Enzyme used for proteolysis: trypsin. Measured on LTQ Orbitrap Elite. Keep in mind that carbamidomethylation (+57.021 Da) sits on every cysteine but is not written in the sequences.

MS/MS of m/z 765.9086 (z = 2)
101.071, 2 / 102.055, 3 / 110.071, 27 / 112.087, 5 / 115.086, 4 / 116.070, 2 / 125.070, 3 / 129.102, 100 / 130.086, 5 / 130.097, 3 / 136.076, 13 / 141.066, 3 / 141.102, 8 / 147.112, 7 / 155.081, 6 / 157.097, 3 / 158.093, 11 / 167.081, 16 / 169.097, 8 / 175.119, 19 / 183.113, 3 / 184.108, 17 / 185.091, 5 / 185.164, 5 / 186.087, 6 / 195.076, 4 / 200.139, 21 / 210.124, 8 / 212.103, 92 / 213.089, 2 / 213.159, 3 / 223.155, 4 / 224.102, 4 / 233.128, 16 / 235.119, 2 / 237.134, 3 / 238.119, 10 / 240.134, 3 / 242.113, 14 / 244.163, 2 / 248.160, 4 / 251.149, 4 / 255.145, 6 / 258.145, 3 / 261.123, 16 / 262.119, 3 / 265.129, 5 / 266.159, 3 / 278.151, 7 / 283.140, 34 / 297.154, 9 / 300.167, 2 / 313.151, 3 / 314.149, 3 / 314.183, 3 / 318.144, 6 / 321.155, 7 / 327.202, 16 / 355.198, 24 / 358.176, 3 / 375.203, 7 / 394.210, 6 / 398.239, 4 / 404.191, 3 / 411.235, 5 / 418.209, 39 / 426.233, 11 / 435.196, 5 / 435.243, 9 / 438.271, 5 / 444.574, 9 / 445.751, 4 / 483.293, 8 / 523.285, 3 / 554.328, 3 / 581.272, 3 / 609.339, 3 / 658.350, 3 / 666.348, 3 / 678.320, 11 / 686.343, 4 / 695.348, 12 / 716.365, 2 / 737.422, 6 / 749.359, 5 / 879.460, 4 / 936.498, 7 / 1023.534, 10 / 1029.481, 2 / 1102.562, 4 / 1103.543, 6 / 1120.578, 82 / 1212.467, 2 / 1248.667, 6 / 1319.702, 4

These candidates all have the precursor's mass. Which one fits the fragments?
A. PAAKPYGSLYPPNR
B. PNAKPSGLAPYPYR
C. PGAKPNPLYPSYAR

Answer B: PNAKPSGLAPYPYR.

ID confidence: 99%
Fragment ions:
112.087 imm R-NH3
136.076 imm Y
141.102 internal-AP-CO
157.097 internal-PS-CO
158.093 y1-NH3
167.081 internal-PS-H2O
169.097 internal-AP
175.119 y1
184.108 a2
185.091 internal-PS
186.087 internal-NA
195.076 b2-NH3
200.139 internal-AK
212.103 b2
224.102 internal-PSG-H2O
233.128 internal-PY-CO
240.134 internal-SGL-H2O
242.113 internal-PSG
255.145 a3
258.145 internal-SGL
261.123 internal-PY
265.129 b3-H2O
283.140 b3
314.183 internal-NAK
321.155 y2-NH3
355.198 internal-PSGL
358.176 internal-PYP
394.210 b4-NH3
411.235 b4
418.209 y3-NH3
426.233 internal-PSGLA
435.243 y3
523.285 internal-PSGLAP
581.272 y4-NH3
678.320 y5-NH3
695.348 y5
749.359 y6-NH3
879.460 y7
936.498 y8
1023.534 y9
1102.562 y10-H2O
1103.543 y10-NH3
1120.578 y10
1248.667 y11
1319.702 y12